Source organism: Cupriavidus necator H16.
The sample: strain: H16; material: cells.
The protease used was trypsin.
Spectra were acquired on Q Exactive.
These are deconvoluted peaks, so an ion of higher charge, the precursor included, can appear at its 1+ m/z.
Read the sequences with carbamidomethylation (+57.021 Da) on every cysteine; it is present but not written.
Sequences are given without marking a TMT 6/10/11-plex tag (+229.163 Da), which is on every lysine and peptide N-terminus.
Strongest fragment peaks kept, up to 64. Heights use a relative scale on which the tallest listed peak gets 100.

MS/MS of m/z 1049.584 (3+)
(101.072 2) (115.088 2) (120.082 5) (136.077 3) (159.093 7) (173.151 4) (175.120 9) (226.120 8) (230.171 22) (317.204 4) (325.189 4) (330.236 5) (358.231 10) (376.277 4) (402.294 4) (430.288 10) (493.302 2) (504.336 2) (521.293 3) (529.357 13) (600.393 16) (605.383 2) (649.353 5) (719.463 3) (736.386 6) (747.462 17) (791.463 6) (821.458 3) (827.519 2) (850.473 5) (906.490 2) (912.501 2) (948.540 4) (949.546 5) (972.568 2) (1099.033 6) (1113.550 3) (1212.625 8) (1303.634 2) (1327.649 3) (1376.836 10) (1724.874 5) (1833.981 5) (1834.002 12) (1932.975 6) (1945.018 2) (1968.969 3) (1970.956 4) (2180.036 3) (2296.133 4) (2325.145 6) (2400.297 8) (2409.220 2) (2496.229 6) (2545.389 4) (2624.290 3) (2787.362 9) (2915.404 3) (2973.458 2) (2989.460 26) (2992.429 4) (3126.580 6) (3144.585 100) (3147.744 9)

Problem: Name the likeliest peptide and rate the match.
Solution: SLVAFPQVLEPMNDKLDWTQK
Est. probability: 0.90
Lower-ranked matches: nothing close

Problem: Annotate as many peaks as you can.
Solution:
ion	m/z
y1 +K	376.28
y2 +Q	504.34
y3 +T	605.38
y4 +W	791.46
y5 +D	906.49
y7 +KL	1376.84
y11	1834.00
y16	2400.30
b1 +S	317.20
b2 +L	430.29
b3 +V	529.36
b4 +A	600.39
b5 +F	747.46
b7 +PQ	972.57
y12-H2O	1945.02
a2	402.29
a5	719.46
int PQV	325.19
imm Q	101.07
imm F	120.08
imm W	159.09
intact tag	230.17